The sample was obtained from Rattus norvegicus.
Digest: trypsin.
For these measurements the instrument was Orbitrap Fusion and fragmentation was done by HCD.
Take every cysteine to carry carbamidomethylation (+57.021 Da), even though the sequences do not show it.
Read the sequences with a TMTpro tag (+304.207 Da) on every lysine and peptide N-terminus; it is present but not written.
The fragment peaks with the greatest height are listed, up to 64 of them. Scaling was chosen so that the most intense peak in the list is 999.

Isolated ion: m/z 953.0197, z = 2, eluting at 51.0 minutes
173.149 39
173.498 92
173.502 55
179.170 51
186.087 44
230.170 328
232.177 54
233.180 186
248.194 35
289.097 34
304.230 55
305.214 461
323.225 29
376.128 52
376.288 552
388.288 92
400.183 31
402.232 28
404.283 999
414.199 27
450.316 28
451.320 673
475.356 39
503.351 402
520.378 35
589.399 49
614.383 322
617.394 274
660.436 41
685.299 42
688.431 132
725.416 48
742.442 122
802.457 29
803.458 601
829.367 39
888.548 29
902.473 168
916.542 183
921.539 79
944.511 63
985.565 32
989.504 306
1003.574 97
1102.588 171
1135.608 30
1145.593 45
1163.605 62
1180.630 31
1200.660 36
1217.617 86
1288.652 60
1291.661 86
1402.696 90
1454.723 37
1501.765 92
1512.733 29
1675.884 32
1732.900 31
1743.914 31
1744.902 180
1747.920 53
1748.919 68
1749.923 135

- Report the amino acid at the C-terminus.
  Lysine, K.

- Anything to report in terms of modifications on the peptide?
  The answer is no.

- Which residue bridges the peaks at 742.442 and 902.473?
  The separation is 160.031, consistent with cysteine (C) with carbamidomethylation at residue mass 160.031.

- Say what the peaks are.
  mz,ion
451.320,y(1) +K
614.383,y(2) +Y
742.442,y(3) +Q
902.473,y(4) +C
989.504,y(5) +S
1102.588,y(6) +I
1217.617,y(7) +D
1288.652,y(8) +A
1402.696,y(9) +N
1501.765,y(10) +V
404.283,b(1) +V
503.351,b(2) +V
617.394,b(3) +N
688.431,b(4) +A
803.458,b(5) +D
916.542,b(6) +I
1003.574,b(7) +S
1163.605,b(8) +C
1291.661,b(9) +Q
1454.723,b(10) +Y
725.416,y(3)-NH3
985.565,b(7)-H2O
1145.593,b(8)-H2O
376.288,a(1)
475.356,a(2)
589.399,a(3)
660.436,a(4)
888.548,a(6)
1135.608,a(8)
944.511,prec-NH3²⁺
186.087,int(NA)
289.097,int(CQ)
376.128,int(SCQ)
400.183,int(VNAD)
414.199,int(NADI)
305.214,tag ion

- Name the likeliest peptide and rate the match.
  VVNADISCQYK
Match probability: 0.99
Competing matches: n/a

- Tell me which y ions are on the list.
  y1, y2, y3, y4, y5, y6, y7, y8, y9 and y10.